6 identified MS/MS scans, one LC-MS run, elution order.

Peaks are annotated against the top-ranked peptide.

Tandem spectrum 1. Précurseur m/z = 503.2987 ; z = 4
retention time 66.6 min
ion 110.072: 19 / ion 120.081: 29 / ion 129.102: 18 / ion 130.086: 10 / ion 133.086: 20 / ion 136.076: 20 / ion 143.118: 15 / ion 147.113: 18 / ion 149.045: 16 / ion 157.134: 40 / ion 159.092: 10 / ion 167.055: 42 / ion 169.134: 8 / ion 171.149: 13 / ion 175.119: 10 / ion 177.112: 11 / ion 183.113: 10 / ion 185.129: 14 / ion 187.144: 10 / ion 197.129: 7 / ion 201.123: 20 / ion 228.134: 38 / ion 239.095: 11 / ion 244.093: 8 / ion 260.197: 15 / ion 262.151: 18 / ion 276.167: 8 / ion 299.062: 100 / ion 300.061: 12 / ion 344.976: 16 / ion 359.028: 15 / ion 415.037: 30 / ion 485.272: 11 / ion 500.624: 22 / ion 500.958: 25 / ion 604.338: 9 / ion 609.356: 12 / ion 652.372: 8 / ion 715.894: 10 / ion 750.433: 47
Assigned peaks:
750.433,y13 2+
157.134,a2
228.134,int(GAV)
500.958,y13 3+ M+1
500.624,y13 3+
110.072,immonium H
129.102,y1-H2O
147.113,y1
260.197,y2
185.129,b2
609.356,y17 3+
130.086,y1-NH3
187.144,y3 2+
652.372,y11 2+
Possible peptides: {"ALGAVVPVLSHHLDEVIIK": 0.90}
Intensity explained: 38% | Cleavages seen: 6 of 18

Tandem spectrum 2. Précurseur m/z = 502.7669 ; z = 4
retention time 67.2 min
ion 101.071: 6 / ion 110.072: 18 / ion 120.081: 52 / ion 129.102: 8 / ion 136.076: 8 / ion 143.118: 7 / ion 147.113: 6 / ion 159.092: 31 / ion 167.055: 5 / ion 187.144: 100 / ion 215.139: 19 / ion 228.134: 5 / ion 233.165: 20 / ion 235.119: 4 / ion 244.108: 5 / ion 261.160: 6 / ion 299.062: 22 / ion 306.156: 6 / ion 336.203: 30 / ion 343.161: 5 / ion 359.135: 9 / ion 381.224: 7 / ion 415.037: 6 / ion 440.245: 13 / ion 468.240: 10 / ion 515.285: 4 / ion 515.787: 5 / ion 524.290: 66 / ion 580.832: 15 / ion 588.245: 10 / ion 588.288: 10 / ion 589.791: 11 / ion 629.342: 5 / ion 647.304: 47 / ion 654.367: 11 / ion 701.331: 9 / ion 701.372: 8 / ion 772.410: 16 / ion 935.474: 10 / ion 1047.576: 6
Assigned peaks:
524.290,y9 2+
120.081,immonium F
110.072,immonium H
580.832,y10 2+
440.245,y7 2+
654.367,y11 2+
588.245,b6
701.331,b7
129.102,y1-H2O
381.224,y3
147.113,y1
101.071,immonium Q
1047.576,y9
306.156,int(PAH)
629.342,y5
228.134,b2
343.161,b3
515.787,y9-H2O 2+ M+1
515.285,y9-H2O 2+
Possible peptides: {"VQDMGGLFIPAHIFTPHK": 0.99}
Intensity explained: 40% | Cleavages seen: 10 of 17

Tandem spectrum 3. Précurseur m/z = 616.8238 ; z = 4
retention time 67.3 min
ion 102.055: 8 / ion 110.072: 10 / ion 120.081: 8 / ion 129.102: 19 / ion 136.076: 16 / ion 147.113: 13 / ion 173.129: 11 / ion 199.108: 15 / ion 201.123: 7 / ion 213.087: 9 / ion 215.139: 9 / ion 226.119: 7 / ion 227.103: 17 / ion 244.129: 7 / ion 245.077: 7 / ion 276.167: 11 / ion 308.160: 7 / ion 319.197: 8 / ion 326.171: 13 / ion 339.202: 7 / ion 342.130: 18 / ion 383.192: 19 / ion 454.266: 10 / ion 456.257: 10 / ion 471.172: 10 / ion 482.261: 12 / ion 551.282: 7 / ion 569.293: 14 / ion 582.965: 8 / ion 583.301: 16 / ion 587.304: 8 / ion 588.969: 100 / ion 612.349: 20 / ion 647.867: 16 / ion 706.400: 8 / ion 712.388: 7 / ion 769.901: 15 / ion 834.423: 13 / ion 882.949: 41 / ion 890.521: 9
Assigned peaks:
588.969,y16 3+
882.949,y16 2+
612.349,y11 2+
129.102,y1-H2O
383.192,b4-H2O
342.130,int(PED)
227.103,int(PE)
136.076,immonium Y
647.867,y12 2+
769.901,y14 2+
199.108,int(PE-CO)
569.293,b6-H2O
326.171,b3-H2O
834.423,y15 2+
147.113,y1
482.261,b5-H2O
276.167,y5-H2O 2+
471.172,int(PEDE)
456.257,y4
110.072,immonium H
890.521,y8
213.087,b2-H2O
215.139,int(TL)
102.055,a1
587.304,b6
706.400,y6
319.197,y3
201.123,y2-NH3
245.077,int(ED)
244.129,int(GVS)
226.119,int(GVS-H2O)
712.388,y13 2+
Possible peptides: {"ETLGVSLPEDEAGYIALHIHTAK": 0.99}
Intensity explained: 87% | Cleavages seen: 12 of 22

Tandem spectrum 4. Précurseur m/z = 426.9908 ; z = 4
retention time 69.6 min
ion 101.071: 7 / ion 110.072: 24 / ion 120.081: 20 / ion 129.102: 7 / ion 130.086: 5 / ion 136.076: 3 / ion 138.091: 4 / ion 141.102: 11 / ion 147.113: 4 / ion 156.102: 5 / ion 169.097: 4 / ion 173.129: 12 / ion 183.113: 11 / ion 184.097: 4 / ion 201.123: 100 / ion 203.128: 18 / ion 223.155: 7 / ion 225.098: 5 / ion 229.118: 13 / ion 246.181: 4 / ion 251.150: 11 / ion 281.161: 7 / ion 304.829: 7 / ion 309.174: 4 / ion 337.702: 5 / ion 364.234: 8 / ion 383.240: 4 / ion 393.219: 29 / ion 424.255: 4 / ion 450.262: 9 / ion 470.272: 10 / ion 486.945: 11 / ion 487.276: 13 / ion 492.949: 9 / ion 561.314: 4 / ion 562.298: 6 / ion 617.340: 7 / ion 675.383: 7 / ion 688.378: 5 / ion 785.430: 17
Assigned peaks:
201.123,a2
393.219,y7 2+
110.072,immonium H
120.081,immonium F
785.430,y7
229.118,b2
251.150,int(IH)
141.102,int(PA-CO)
470.272,y4
450.262,y12 3+
492.949,y13 3+
364.234,int(LIH)
101.071,immonium Q
617.340,y5
223.155,int(IH-CO)
129.102,y1-H2O
688.378,y6
225.098,int(SH)
130.086,y1-NH3
246.181,y2
147.113,y1
309.174,y5 2+
383.240,y3
169.097,int(PA)
Possible peptides: {"DLQSLIHLPAFSHVK": 0.99}
Intensity explained: 73% | Cleavages seen: 9 of 14

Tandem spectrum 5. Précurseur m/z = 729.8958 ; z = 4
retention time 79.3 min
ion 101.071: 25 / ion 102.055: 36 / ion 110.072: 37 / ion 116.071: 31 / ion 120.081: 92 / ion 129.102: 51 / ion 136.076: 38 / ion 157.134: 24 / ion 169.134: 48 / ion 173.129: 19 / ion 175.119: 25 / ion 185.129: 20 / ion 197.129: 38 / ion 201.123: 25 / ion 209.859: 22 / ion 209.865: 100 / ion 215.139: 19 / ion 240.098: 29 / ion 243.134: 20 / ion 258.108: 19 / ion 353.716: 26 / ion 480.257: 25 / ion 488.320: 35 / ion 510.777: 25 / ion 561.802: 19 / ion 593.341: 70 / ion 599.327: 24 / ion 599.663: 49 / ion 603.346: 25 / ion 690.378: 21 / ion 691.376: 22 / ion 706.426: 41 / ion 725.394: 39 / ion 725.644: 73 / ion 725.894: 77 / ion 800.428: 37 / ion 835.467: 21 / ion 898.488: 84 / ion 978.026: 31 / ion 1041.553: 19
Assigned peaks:
120.081,immonium F
725.894,p-NH3 4+ M+1
725.644,p-NH3 4+
593.341,b6
706.426,b7
725.394,p-H2O 4+
110.072,immonium H
102.055,immonium E
488.320,y4
353.716,b7 2+
480.257,b5
101.071,immonium Q
175.119,y1
835.467,b8
1041.553,y19 2+
Possible peptides: {"HGTIALIEEGTPVFALATQEHVNLSIR": 0.90}
Intensity explained: 43% | Cleavages seen: 6 of 26

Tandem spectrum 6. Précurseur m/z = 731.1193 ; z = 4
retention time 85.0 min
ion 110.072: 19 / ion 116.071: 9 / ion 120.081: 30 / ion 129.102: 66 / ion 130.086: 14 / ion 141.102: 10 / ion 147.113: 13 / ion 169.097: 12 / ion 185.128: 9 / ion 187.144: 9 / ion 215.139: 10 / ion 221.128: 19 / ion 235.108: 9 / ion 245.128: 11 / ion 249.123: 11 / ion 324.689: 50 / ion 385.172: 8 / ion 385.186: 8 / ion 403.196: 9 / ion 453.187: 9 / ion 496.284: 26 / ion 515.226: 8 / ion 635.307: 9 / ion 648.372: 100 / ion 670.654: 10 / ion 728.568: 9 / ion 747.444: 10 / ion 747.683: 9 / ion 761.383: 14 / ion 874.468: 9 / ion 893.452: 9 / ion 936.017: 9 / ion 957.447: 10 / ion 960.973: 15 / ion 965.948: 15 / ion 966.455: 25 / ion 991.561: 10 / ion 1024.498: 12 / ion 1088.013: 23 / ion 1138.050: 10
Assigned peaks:
648.372,y6
129.102,y1-H2O
324.689,y6 2+
120.081,immonium F
496.284,y9 2+
966.455,b16 2+ M+1
1088.013,b18 2+
221.128,a2
110.072,immonium H
965.948,b16 2+
761.383,b7
130.086,y1-NH3
147.113,y1
1024.498,y17 2+
169.097,int(PA)
249.123,b2
245.128,int(PF)
141.102,int(PA-CO)
957.447,b16-NH3 2+
991.561,y9
747.444,y7
453.187,int(WHE)
235.108,int(FS)
874.468,b8
403.196,int(PAFS)
385.172,int(PGTE)
Possible peptides: {"TFKPGTEIQDM(ox)IWHETPFVPAFSVK": 0.85}
Intensity explained: 80% | Cleavages seen: 7 of 24

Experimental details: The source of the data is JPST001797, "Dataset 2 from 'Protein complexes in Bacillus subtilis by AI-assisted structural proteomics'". Organism(s): Bacillus subtilis subsp. subtilis str. 168. Whole-cell crosslinking mass spectrometry maps protein-protein interactions in Bacillus subtilis. Cells were crosslinked in suspension with the cleavable crosslinker DSSO, lysed, and this dataset covers the cell debris (insoluble) proteome, digested, enriched and fractionated by strong cation exchange and peptide size exclusion chromatography. Interactions were used to validate AlphaFold-Multimer structural models. In-cell DSSO crosslinking, lysis, insoluble debris fraction, tryptic digestion, SCX enrichment/fractionation then peptide SEC; LC-MS/MS on Q Exactive HF with Ultimate 3000 UHPLC. Recorded for this sample: strain: 168; material: cell debris (insoluble fraction); treatment: in-cell crosslinking with DSSO; fraction: SCX 09. Proteins were digested with trypsin. The mass spectrometer used for acquisition was Q Exactive HF.